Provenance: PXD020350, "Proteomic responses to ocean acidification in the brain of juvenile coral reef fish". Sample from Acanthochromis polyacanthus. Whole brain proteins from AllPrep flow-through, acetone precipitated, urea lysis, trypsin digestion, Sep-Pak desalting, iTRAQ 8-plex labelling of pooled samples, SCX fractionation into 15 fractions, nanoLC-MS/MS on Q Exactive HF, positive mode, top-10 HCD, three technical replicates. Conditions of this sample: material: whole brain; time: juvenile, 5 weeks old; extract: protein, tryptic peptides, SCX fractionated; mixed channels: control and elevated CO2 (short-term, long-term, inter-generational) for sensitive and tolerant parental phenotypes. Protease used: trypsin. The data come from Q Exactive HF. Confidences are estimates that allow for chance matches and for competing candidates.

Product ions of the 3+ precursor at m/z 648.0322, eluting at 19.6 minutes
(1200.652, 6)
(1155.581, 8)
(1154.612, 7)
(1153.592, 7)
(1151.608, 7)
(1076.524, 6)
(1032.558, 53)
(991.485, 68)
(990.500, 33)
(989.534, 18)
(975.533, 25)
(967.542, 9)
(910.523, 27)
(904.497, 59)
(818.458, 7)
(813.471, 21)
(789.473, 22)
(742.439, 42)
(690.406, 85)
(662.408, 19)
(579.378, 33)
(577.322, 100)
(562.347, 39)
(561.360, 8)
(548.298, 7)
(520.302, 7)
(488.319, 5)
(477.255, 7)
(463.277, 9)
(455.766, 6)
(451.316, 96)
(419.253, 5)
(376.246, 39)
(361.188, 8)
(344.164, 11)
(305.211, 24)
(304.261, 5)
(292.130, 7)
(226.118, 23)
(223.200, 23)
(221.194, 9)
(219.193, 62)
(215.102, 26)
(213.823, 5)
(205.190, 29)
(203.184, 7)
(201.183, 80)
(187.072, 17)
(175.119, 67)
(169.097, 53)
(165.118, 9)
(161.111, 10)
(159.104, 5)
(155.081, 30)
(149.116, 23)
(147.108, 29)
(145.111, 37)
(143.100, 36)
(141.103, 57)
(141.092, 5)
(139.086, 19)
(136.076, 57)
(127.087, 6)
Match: (+304.21)-ASGGIVDAGPAYQK(+304.21)
Confidence: 99%
Modifications: an iTRAQ 8-plex tag on the N-terminus and an iTRAQ 8-plex tag on K14
Calculated monoisotopic mass: 1941.0781 Da
Precursor mass error: -1.7 ppm
Matched intensity: 60%
Organism: Acanthochromis polyacanthus
Residues the ladder does not order: none
Annotation:
mz,ion
127.09,int GP-CO
136.08,immonium Y
141.10,int PA-CO
155.08,int GP
169.10,int PA
187.07,int DA
215.10,int VD
226.12,int AGP
292.13,int YQ
305.21,whole tag
376.25,b1
451.32,y1
455.77,y5++
463.28,b2
520.30,b3
561.36,y2-H2O
562.35,y2-NH3
577.32,b4
579.38,y2
662.41,a5
690.41,b5
742.44,y3
789.47,b6
813.47,y4
904.50,b7
910.52,y5
967.54,y6
975.53,b8
1032.56,b9
1200.65,b11